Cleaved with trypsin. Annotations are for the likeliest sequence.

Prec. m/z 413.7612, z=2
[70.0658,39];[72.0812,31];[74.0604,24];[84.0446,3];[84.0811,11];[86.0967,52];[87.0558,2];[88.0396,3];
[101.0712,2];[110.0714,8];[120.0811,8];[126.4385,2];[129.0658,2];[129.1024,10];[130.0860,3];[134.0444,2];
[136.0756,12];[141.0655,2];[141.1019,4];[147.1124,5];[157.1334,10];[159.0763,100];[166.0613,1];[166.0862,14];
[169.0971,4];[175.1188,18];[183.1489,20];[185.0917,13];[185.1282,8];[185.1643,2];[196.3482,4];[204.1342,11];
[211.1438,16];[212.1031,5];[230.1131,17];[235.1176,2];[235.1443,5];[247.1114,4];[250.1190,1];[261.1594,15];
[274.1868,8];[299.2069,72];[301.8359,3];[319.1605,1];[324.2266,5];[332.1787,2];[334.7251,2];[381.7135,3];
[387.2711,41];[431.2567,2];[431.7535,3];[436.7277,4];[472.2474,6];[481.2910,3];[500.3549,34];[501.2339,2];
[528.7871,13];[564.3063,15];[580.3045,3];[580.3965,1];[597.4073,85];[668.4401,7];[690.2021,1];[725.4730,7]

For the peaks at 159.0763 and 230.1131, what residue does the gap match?
The interval measures 71.0368 and matches alanine (A), residue mass 71.0371.

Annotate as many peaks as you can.
  175.1188 y1
  274.1868 y2
  387.2711 y3
  500.3549 y4
  597.4073 y5
  299.2069 y5^2
  668.4401 y6
  334.7251 y6^2
  159.0763 b2
  230.1131 b3
  141.0655 b2-H2O
  212.1031 b3-H2O
  74.0604 a1
  101.0712 int. GA-CO
  129.0658 int. GA
  141.1019 int. AP-CO
  169.0971 int. AP
  183.1489 int. PL-CO
  211.1438 int. PL
  324.2266 int. PLI
  70.0658 imm P
  72.0812 imm V
  86.0967 imm L/I

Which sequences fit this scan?
TGAPLIVR
Estimated probability: 99%

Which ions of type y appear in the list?
y1, y2, y3, y4, y5 and y6.

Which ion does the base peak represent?
That's b2 at m/z 159.0763, in other words the first 2 residues (TG), charge 1+.